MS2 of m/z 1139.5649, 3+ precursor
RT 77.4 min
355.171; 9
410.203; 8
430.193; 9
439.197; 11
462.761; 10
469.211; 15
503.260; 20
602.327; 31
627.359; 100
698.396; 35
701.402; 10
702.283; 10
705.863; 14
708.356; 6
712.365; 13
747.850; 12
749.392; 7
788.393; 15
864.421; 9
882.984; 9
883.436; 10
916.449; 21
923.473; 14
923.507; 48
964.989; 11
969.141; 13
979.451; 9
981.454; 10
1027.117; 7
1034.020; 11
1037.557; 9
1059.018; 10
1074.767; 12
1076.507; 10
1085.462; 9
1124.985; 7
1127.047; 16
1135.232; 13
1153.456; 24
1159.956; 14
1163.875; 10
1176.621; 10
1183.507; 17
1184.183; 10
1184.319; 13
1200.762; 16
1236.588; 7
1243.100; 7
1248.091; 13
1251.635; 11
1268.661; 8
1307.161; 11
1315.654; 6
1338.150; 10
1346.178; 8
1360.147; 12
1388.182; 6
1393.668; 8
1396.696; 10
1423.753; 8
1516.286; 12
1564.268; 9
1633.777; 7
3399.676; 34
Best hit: NQFLVGEQPGGFNYTLEVASLDNPGAAPQAGVR
Probability correct: 0.90
Other contenders: n/a
Mods: none
Chemical formula: C151H230N42O49
Monoisotopic mass: 3415.6797 Da
Share of listed intensity explained: 35%
Bond coverage: 9 of 32
Protein match: Starch-binding associating with outer membrane (SAMN05444388_101739, A0A1M5H851)
Organism: Flavobacterium johnsoniae
Residues the ladder does not order: N1-L4, G6-E7, P9-V18, A19-D22, P24-A26, P28-R33
Fragment ions:
627.359: y6
923.507: y10
698.396: y7
602.327: b5
916.449: b8
503.260: b4
788.393: b7
712.365: y15²⁺
1037.557: y11
430.193: internal SLDN
1423.753: y15

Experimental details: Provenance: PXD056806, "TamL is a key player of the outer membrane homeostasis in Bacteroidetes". Sample origin: Flavobacterium johnsoniae. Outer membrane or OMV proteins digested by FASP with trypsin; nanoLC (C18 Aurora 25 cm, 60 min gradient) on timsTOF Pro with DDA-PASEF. Experimental condition: medium: CYE medium. The digesting enzyme was trypsin. The instrument was timsTOF Pro.